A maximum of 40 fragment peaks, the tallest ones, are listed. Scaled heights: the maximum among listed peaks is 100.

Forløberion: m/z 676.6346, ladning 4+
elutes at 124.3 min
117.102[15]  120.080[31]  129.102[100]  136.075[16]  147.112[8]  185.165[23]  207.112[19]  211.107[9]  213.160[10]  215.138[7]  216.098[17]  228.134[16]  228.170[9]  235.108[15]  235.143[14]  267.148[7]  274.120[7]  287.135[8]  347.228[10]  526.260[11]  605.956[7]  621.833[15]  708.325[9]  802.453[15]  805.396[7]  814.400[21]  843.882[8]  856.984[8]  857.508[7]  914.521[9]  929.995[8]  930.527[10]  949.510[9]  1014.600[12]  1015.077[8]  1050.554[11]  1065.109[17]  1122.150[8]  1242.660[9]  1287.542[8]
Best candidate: VQSFLTSLDGEKLELLKNDLISIK (90%)
Modified residues: none; Molecular formula: C122H207N29O39; Precursor mass error: -0.5 ppm; Share of listed intensity explained: 36%; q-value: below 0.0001; Organism: Mus musculus; Observed mass: 2702.509 Da; Order not fixed by the main ion series: V1-Q2, S3-L5, T6-L8, D9-I21, S22-I23
Peak annotations:
- 120.080: immonium F
- 129.102: y1-H2O
- 147.112: y1
- 211.107: b2-NH3
- 228.134: b2
- 347.228: y3
- 914.521: y16(2+)
- 1065.109: y19(2+)

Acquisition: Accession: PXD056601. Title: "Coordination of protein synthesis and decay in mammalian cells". The material is from Mus musculus. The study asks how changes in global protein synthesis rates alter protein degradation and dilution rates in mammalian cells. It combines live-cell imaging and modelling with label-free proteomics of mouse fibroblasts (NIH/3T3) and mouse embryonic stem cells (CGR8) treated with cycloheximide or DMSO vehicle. The protein sample was treated with trypsin for digestion. Fragment spectra were generated by HCD and measured on Orbitrap Exploris 480.